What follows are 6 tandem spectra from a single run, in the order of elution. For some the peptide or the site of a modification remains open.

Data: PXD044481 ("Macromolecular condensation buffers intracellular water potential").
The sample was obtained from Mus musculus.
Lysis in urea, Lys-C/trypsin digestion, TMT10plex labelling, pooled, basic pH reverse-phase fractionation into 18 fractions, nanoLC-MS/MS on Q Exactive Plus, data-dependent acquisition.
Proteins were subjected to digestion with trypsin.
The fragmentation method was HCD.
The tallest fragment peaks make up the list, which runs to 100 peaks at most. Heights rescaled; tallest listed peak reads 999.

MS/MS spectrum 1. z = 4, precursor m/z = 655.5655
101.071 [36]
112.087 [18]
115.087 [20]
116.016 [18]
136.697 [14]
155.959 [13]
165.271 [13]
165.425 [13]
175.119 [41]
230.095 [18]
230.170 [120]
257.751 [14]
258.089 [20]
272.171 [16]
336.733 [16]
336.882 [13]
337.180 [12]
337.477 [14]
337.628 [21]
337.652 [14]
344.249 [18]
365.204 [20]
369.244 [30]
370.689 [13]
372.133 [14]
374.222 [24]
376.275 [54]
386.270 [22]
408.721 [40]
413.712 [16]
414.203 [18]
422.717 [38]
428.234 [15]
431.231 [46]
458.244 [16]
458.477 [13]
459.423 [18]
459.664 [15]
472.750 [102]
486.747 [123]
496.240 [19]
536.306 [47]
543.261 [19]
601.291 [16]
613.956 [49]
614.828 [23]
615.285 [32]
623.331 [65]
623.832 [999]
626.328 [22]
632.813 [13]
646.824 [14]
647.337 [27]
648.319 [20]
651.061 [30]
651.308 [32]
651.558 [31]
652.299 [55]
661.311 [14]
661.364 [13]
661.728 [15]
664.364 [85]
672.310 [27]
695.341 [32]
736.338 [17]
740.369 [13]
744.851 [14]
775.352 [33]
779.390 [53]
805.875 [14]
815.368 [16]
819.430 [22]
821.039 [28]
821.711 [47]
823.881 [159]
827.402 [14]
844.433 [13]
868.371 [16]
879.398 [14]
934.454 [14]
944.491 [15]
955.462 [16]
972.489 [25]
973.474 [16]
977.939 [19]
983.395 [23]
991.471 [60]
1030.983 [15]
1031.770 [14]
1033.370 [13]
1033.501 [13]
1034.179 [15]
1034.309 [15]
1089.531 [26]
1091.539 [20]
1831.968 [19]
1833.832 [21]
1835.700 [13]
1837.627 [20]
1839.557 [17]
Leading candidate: (tmt)-RPC(cam)NSQPC(cam)NQRPDDQC(cam)K(tmt) picked at isotope +1
Conf.: near certain, 99%
Close rivals: nothing close
Mods: a TMT 6/10/11-plex tag on the N-terminus, carbamidomethylation on C3, carbamidomethylation on C8, carbamidomethylation on C16 and a TMT 6/10/11-plex tag on K17
Bond coverage: 12 of 16
Protein: ADAMTS-like protein 4 (Adamtsl4, Q80T21)
Organism: Mus musculus
Order not fixed by the main ion series: P2-S5, P12-D13
Explained peaks:
* 101.071 = imm(Q)
* 112.087 = imm(R-NH3)
* 230.170 = tag ion
* 370.689 = b4-NH3++
* 372.133 = int PC(cam)N
* 376.275 = y1
* 386.270 = b1
* 413.712 = b5-H2O++
* 414.203 = b5-NH3++
* 422.717 = b5++
* 486.747 = b6++
* 496.240 = y6++
* 536.306 = y2
* 543.261 = b11+++
* 613.956 = b13+++
* 615.285 = b8++
* 626.328 = b3-NH3
* 647.337 = y3-NH3
* 651.061 = prec-NH3++++
* 651.308 = prec-NH3++++ iso1
* 651.558 = prec-NH3++++ iso2
* 652.299 = b14+++
* 664.364 = y3
* 672.310 = b9++
* 695.341 = y9++
* 736.338 = b10++
* 740.369 = b4-NH3
* 775.352 = y10++
* 779.390 = y4
* 805.875 = b11-NH3++
* 815.368 = y11-NH3++
* 823.881 = y11++
* 827.402 = b5-NH3
* 844.433 = b5
* 879.398 = y12-NH3++
* 944.491 = a6
* 955.462 = b6-NH3
* 972.489 = b6
* 977.939 = b14++
* 991.471 = y6

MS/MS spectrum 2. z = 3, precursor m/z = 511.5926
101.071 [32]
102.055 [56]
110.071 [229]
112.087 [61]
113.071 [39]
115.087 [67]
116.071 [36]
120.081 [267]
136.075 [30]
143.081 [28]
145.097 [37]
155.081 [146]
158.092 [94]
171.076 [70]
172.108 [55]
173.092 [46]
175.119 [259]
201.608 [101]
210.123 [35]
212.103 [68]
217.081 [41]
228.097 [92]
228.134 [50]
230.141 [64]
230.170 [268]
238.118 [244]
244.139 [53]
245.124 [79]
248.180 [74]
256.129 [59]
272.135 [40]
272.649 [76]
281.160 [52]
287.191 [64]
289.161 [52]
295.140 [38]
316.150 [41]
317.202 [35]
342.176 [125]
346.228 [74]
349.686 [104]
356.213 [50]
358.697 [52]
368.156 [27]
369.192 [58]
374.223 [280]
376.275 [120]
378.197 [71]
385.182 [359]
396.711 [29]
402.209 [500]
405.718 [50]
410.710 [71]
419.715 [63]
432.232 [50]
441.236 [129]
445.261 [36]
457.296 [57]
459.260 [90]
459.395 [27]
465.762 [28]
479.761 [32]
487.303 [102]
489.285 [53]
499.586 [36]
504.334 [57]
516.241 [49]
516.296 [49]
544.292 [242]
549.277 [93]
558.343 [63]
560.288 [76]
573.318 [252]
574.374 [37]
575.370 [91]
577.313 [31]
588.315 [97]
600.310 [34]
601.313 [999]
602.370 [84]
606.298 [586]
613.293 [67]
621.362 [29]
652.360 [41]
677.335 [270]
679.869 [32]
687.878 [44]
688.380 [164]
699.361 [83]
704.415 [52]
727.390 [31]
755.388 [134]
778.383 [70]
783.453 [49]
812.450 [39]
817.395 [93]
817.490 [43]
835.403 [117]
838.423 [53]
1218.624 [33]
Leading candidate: (tmt)-GSP(ox)GGPGTAGFP(ox)GGR
Conf.: likely, 75%
Close rivals: nothing close
Explained peaks:
* 112.087 = imm(R-NH3)
* 120.081 = imm(F)
* 143.081 = int P(ox)G-CO
* 145.097 = int TA-CO
* 155.081 = int GP
* 158.092 = y1-NH3
* 171.076 = int P(ox)G
* 173.092 = int TA
* 175.119 = y1
* 201.608 = y4++
* 212.103 = int GGP
* 228.097 = int P(ox)GG
* 230.170 = tag ion
* 238.118 = int PGT-H2O
* 256.129 = int PGT
* 272.135 = y3-NH3
* 287.191 = b1
* 289.161 = y3
* 295.140 = y6-NH3++
* 346.228 = a2
* 356.213 = b2-H2O
* 374.223 = b2
* 385.182 = y4-NH3
* 402.209 = y4
* 516.296 = a4
* 544.292 = b4
* 549.277 = y5
* 573.318 = a5
* 601.313 = b5
* 606.298 = y6
* 677.335 = y7
* 727.390 = a7
* 755.388 = b7
* 778.383 = y8
* 817.395 = y9-H2O
* 835.403 = y9
* 838.423 = b8-H2O

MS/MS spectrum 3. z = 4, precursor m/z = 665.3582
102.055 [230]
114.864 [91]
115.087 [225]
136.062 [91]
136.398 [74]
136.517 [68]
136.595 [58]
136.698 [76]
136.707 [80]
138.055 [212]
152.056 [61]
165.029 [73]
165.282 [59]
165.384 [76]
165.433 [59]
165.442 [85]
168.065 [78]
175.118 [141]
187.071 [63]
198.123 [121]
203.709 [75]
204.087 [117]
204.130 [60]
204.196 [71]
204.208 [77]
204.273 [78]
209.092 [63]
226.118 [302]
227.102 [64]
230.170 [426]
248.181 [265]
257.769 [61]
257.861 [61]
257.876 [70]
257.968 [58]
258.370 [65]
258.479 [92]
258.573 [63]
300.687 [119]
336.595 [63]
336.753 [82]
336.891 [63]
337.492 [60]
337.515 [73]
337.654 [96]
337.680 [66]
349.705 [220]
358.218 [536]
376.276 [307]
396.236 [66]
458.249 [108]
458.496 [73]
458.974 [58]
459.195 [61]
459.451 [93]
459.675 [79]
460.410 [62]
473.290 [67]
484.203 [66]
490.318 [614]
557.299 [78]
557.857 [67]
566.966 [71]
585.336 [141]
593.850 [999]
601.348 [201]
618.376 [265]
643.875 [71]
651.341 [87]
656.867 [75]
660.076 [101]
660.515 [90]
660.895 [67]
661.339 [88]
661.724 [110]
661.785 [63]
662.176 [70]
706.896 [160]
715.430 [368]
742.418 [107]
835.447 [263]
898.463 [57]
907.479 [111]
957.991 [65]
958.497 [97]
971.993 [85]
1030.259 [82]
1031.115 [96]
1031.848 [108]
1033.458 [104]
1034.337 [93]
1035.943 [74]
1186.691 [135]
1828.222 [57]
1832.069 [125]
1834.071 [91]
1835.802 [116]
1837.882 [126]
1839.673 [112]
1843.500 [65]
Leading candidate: (tmt)-RK(tmt)AEQDPEAADSGEPQNK(tmt) picked at isotope +1
Conf.: near certain, 99%
Close rivals: nothing close
Mods: a TMT 6/10/11-plex tag on the N-terminus, a TMT 6/10/11-plex tag on K2 and a TMT 6/10/11-plex tag on K18
Bond coverage: 9 of 17
Protein: Telomeric repeat-binding factor 2-interacting protein 1 (Terf2ip, Q91VL8)
Organism: Mus musculus
Order not fixed by the main ion series: R1-D6, P7-E8, A10-D11, S12-G13
Explained peaks:
* 102.055 = imm(E)
* 230.170 = tag ion
* 349.705 = y4-NH3++
* 358.218 = y4++
* 376.276 = y1
* 396.236 = b6+++
* 473.290 = y2-NH3
* 484.203 = int PEAAD
* 490.318 = y2
* 557.299 = b11+++
* 585.336 = b6-NH3++
* 593.850 = b6++
* 601.348 = y3-NH3
* 618.376 = y3
* 706.896 = b8++
* 715.430 = y4
* 742.418 = b9++
* 835.447 = b11++
* 898.463 = b13-H2O++
* 907.479 = b13++
* 971.993 = b14++
* 1186.691 = b6

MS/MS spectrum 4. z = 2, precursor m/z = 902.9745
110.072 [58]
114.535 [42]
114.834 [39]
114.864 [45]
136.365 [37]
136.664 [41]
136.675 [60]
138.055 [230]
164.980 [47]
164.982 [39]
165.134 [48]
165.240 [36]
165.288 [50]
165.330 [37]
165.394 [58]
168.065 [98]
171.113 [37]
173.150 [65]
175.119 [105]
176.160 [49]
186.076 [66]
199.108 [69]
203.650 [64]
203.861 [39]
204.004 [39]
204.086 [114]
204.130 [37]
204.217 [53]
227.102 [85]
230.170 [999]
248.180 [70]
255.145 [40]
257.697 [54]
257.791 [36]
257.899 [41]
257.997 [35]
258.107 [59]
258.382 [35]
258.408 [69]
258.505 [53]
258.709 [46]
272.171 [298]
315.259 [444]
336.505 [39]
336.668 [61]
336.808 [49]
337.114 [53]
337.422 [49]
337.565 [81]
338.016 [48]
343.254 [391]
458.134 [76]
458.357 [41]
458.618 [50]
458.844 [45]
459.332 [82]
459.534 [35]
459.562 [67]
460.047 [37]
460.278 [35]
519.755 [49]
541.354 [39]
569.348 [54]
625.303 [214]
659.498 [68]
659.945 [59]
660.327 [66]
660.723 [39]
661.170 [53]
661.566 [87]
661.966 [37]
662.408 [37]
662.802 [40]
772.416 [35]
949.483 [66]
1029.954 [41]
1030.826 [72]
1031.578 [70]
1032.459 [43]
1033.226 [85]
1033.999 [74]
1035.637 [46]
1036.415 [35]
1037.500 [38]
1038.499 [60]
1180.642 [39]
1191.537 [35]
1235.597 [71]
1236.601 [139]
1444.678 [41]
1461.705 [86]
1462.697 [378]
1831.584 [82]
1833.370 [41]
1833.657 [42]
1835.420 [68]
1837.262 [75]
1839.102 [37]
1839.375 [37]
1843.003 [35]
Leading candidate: (tmt)-IPEPTPTVDSHEPR picked at isotope +1
Conf.: toss-up, 60%
Close rivals: nothing close
Explained peaks:
* 110.072 = imm(H)
* 175.119 = y1
* 230.170 = tag ion
* 255.145 = y2-NH3
* 272.171 = y2
* 315.259 = a1
* 343.254 = b1
* 541.354 = a3
* 569.348 = b3
* 625.303 = y5
* 1037.500 = y9
* 1038.499 = y9 iso1
* 1235.597 = y11
* 1236.601 = y11 iso1
* 1444.678 = y13-NH3
* 1461.705 = y13
* 1462.697 = y13 iso1

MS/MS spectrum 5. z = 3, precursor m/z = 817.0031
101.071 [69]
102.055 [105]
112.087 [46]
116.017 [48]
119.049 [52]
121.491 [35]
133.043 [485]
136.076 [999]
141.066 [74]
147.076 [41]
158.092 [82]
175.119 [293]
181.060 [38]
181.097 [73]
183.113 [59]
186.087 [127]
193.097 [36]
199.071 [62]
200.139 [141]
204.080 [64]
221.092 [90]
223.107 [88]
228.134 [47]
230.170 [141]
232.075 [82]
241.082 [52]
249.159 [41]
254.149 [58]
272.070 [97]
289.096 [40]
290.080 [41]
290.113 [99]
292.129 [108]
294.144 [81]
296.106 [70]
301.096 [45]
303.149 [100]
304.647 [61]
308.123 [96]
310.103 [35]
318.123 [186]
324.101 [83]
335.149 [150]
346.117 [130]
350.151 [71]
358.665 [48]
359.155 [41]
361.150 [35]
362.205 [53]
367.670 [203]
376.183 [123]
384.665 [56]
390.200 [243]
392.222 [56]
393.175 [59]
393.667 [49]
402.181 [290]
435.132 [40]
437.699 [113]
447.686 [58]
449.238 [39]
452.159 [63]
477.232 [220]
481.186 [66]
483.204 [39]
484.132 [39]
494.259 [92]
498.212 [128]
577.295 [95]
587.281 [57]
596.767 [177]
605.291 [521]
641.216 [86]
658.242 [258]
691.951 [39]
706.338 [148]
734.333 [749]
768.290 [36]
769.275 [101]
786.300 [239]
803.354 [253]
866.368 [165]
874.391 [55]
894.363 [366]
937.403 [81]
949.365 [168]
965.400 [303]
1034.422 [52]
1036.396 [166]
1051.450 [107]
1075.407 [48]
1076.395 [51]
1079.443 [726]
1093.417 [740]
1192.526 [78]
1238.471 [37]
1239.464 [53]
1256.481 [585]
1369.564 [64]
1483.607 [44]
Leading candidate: (tmt)-C(cam)SQEC(cam)ANIYGSYQC(cam)YC(cam)R picked at isotope +1
Conf.: near certain, 99%
Close rivals: nothing close
Mods: a TMT 6/10/11-plex tag on the N-terminus, carbamidomethylation on C1, carbamidomethylation on C5, carbamidomethylation on C14 and carbamidomethylation on C16
Bond coverage: 16 of 16
Protein: Fibulin-2 (Fbln2, P37889)
Organism: Mus musculus
Order not fixed by the main ion series: none
Explained peaks:
* 101.071 = imm(Q)
* 102.055 = imm(E)
* 112.087 = imm(R-NH3)
* 133.043 = imm(C(cam))
* 136.076 = imm(Y)
* 158.092 = y1-NH3
* 175.119 = y1
* 186.087 = int AN
* 193.097 = int YG-CO
* 200.139 = int NI-CO
* 204.080 = int C(cam)A-CO
* 221.092 = int YG
* 228.134 = int NI
* 230.170 = tag ion
* 232.075 = int C(cam)A
* 272.070 = int EC(cam)-H2O
* 289.096 = int QC(cam)
* 290.080 = int EC(cam)
* 290.113 = int YGS-H2O
* 292.129 = int YQ
* 296.106 = int C(cam)Y-CO
* 308.123 = int YGS
* 318.123 = y2-NH3
* 324.101 = int C(cam)Y
* 335.149 = y2
* 346.117 = int C(cam)AN
* 362.205 = a1
* 390.200 = b1
* 449.238 = a2
* 452.159 = int YQC(cam)
* 477.232 = b2
* 481.186 = y3-NH3
* 484.132 = int C(cam)YC(cam)
* 498.212 = y3
* 577.295 = a3
* 587.281 = b3-H2O
* 605.291 = b3
* 641.216 = y4-NH3
* 658.242 = y4
* 706.338 = a4
* 734.333 = b4
* 769.275 = y5-NH3
* 786.300 = y5
* 866.368 = a5
* 894.363 = b5
* 937.403 = a6
* 949.365 = y6
* 965.400 = b6
* 1036.396 = y7
* 1051.450 = a7
* 1075.407 = y8-H2O
* 1076.395 = y8-NH3
* 1079.443 = b7
* 1093.417 = y8
* 1192.526 = b8
* 1238.471 = y9-H2O
* 1239.464 = y9-NH3
* 1256.481 = y9
* 1369.564 = y10
* 1483.607 = y11

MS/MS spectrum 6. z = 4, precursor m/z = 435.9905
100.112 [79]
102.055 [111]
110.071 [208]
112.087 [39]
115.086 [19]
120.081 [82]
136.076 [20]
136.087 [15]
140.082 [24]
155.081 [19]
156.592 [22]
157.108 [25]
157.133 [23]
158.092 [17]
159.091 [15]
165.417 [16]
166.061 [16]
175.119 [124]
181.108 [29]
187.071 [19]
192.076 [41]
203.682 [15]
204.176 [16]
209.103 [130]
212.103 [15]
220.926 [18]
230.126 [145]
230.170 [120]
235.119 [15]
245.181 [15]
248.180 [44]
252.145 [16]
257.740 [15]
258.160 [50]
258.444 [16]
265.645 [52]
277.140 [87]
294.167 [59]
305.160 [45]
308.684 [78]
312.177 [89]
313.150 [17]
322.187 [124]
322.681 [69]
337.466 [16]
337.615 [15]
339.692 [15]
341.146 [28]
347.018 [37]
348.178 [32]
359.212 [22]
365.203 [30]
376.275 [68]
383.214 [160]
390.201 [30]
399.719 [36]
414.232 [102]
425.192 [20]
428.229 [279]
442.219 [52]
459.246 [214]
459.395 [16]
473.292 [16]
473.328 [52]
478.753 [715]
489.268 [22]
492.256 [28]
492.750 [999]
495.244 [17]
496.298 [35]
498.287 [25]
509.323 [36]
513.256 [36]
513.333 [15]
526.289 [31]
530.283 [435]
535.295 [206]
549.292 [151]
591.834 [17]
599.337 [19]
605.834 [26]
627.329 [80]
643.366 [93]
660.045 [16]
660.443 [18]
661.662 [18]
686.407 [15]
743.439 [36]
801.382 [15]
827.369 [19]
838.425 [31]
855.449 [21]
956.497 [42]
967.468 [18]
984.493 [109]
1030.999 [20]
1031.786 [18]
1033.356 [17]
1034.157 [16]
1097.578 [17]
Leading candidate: (tmt)-EREPGGELLAHRF picked at isotope +1
Conf.: near certain, 99%
Close rivals: nothing close
Mods: a TMT 6/10/11-plex tag on the N-terminus
Bond coverage: 10 of 12
Protein: OTU domain-containing protein 7B (Otud7b, B2RUR8)
Organism: Mus musculus
Order not fixed by the main ion series: P4-G5, R12-F13
Explained peaks:
* 102.055 = imm(E)
* 110.071 = imm(H)
* 112.087 = imm(R-NH3)
* 120.081 = imm(F)
* 155.081 = int PG
* 181.108 = int AH-CO
* 187.071 = int GE
* 209.103 = int AH
* 212.103 = int PGG
* 230.126 = y3++
* 230.170 = tag ion
* 258.160 = b2++
* 265.645 = y4++
* 294.167 = int HR
* 305.160 = y2-NH3
* 322.187 = y2
* 322.681 = b3++
* 341.146 = int EPGG
* 359.212 = b1
* 365.203 = int AHR
* 399.719 = b5++
* 428.229 = b6++
* 442.219 = y3-NH3
* 459.246 = y3
* 492.750 = b7++
* 498.287 = b2-NH3
* 513.256 = y4-NH3
* 530.283 = y4
* 549.292 = b8++
* 605.834 = b9++
* 627.329 = b3-NH3
* 643.366 = y5
* 838.425 = b6-NH3
* 855.449 = b6
* 956.497 = a7
* 967.468 = b7-NH3
* 984.493 = b7
* 1097.578 = b8